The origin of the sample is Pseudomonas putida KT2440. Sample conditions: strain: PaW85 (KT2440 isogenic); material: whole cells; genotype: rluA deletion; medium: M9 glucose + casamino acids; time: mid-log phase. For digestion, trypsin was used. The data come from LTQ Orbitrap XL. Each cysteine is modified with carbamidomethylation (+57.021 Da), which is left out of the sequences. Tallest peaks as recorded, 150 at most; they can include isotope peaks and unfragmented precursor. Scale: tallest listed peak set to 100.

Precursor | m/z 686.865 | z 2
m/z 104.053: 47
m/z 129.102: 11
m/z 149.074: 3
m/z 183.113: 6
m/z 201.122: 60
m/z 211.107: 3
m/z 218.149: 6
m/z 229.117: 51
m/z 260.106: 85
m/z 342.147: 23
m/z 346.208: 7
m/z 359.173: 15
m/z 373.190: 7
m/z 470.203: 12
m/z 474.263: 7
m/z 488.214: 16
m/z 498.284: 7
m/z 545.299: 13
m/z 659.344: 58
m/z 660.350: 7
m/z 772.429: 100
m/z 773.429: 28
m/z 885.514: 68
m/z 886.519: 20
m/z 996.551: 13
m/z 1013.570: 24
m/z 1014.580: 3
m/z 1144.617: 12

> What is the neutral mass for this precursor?
1371.715 Da, found by subtracting 1.00728 from the m/z and multiplying the difference by 2.

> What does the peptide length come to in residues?
Its length is 12 residues.

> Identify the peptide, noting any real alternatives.
EVMQIINAQQAK [99%]

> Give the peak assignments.
- y7, 772.429
- internal MQ, 260.106
- y8, 885.514
- a2, 201.122
- y6, 659.344
- b2, 229.117
- immonium M, 104.053
- y7 isotope, 773.429
- y9, 1013.570
- b3-H2O, 342.147
- y8 isotope, 886.519
- b4, 488.214
- internal VMQ, 359.173
- y5, 545.299
- y9-NH3, 996.551
- y10, 1144.617
- b4-H2O, 470.203
- y1-H2O, 129.102
- y6 isotope, 660.350
- y3, 346.208
- internal MQI, 373.190
- y4, 474.263
- y2, 218.149
- b2-H2O, 211.107
- y9 isotope, 1014.580

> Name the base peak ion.
For m/z 772.429, the assignment is y7: the last 7 residues (INAQQAK), charge 1+.